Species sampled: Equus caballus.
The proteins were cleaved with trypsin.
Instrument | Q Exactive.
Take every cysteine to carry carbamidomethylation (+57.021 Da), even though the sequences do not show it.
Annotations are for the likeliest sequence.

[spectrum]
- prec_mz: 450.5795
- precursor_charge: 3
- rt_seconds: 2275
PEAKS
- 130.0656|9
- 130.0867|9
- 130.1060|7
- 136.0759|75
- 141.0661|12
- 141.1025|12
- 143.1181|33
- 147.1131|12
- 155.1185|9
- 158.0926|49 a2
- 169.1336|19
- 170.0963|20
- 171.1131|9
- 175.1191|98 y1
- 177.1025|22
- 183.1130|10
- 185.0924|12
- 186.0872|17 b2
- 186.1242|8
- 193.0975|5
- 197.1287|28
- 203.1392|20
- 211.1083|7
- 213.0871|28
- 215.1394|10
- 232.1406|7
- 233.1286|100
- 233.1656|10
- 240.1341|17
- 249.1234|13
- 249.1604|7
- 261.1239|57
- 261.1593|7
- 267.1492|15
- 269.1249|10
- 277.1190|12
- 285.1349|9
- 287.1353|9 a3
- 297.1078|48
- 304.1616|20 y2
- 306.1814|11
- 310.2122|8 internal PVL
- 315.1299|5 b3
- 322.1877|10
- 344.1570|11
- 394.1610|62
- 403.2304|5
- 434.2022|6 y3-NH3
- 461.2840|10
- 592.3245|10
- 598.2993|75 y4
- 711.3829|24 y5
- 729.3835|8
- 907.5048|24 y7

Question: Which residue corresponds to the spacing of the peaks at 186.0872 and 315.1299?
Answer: The gap equals 129.0427 and corresponds to glutamate (E), which has a residue mass of 129.0426.

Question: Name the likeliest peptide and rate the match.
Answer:
  NAEKPVLFFER (99%)

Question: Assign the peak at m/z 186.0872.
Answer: The peak at m/z 186.0872 is the ion b2, which here means the first 2 residues (NA), charge 1+.